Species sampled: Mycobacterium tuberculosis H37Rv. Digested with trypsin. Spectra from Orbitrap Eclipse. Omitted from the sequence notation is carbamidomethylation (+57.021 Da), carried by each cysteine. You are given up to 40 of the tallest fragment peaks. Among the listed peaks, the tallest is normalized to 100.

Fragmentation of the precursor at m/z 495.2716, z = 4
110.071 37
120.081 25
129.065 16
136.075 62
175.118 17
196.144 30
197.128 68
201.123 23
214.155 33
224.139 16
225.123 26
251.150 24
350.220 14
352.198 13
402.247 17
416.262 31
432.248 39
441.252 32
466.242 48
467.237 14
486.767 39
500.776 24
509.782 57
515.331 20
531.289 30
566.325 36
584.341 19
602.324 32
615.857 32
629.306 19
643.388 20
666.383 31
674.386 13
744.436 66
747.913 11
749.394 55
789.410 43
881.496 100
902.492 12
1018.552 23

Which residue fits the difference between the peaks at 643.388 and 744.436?
The residue mass of threonine (T) is 101.048, which matches the gap of 101.048.

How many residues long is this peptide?
Residue count: 17.

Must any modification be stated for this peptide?
No, there is none to report.

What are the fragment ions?
881.496 y7
744.436 y6
136.075 imm(Y)
509.782 y8 2+
466.242 b5-H2O
432.248 y7-H2O 2+
110.071 imm(H)
566.325 y9 2+
214.155 a2
441.252 y7 2+
615.857 y10 2+
666.383 y11 2+
225.123 b2-NH3
500.776 y8-H2O 2+
251.150 int(LH)
201.123 int(TV)
1018.552 y8
643.388 y5
515.331 y4
629.306 b6-H2O
175.118 y1
402.247 y3
129.065 int(GA)
224.139 b2-H2O
350.220 int(VLH)
352.198 b4-H2O
747.913 y12 2+

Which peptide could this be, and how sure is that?
QLGANYTVLHHTQLLNR
Estimated confidence: confident, 99%
Likely also present: QLFADAGIR, charge 2, m/z 495.77; its peaks: y4 416.262, y5 531.289, y6 602.324, y7 749.394